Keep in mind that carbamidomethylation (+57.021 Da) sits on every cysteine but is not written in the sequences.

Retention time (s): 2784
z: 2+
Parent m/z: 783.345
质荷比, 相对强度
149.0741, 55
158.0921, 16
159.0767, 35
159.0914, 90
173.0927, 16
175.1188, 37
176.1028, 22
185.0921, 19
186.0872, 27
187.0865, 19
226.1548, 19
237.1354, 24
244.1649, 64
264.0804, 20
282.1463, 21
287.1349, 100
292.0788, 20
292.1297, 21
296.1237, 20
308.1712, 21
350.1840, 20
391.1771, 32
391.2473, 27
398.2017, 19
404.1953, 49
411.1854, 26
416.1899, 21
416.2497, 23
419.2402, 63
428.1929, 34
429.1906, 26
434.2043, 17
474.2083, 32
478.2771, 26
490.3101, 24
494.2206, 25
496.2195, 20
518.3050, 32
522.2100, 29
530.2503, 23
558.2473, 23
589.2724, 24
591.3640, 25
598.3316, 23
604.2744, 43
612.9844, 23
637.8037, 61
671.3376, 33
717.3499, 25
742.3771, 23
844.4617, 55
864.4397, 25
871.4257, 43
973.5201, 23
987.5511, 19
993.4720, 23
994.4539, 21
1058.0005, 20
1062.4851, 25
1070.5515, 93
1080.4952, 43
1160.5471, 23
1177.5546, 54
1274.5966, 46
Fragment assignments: 244.1649 -> y2 +PK; 404.1953 -> y3 +C; 604.2744 -> y5 +AE; 717.3499 -> y6 +L; 864.4397 -> y7 +F; 993.4720 -> y8 +E; 1080.4952 -> y9 +S; 1177.5546 -> y10 +P; 589.2724 -> y10++; 1274.5966 -> y11 +P; 637.8037 -> y11++; 292.0788 -> b2 +MC; 226.1548 -> y2-H2O; 350.1840 -> y6-H2O++; 1062.4851 -> y9-H2O; 1160.5471 -> y10-NH3; 264.0804 -> a2; 282.1463 -> int(PPS); 411.1854 -> int(PPSE); 671.3376 -> int(PPSEFL)
Peptide call: MCPPSEFLAECPK
Reliability: confident, 99%
Mods: only the fixed ones
Calculated mass: 1564.6724 Da
Matched intensity: 32%
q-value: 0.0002
Source protein: G domain-containing protein (MMYC01_201089, A0A175WGE2)
Residues: 8-20
Order taken from the database: M1-C2, A9-E10, P12-K13

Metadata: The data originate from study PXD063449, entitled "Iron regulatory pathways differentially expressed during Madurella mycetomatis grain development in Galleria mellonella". Sampled organism(s): Madurella mycetomatis. Cleaved with trypsin. These are HCD spectra acquired on Q Exactive.